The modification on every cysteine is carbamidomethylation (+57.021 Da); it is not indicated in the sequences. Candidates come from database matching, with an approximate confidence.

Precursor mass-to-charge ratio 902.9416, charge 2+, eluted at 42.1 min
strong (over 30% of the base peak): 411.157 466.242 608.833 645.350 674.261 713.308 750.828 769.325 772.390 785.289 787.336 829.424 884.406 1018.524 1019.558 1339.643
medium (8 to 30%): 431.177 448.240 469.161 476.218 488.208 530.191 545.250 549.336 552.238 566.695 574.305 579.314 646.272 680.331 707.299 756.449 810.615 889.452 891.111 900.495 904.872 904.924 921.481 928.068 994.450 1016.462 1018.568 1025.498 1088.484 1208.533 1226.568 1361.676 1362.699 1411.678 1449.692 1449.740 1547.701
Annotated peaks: 431.18 internal DLSD | 466.24 y4 | 579.31 y5 | 646.27 a7 | 674.26 b7 | 769.33 b8-18 | 772.39 y14-18^2+ | 787.34 b8 | 884.41 b9 | 921.48 y8 | 1018.52 y9 | 1208.53 b12-18 | 1226.57 b12 | 1339.64 b13 | 1361.68 y12 | 1449.69 b15-18
Proposed sequence: GADLSDDLPDQVIAGYR
Est. probability: 60%
Also possible: something unlisted (confidence 40%)

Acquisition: The sample originates from Caulobacter vibrioides NA1000. Conditions of this sample: strain: NA1000; medium: PYE. The digesting enzyme was trypsin. These spectra were measured on timsTOF Pro.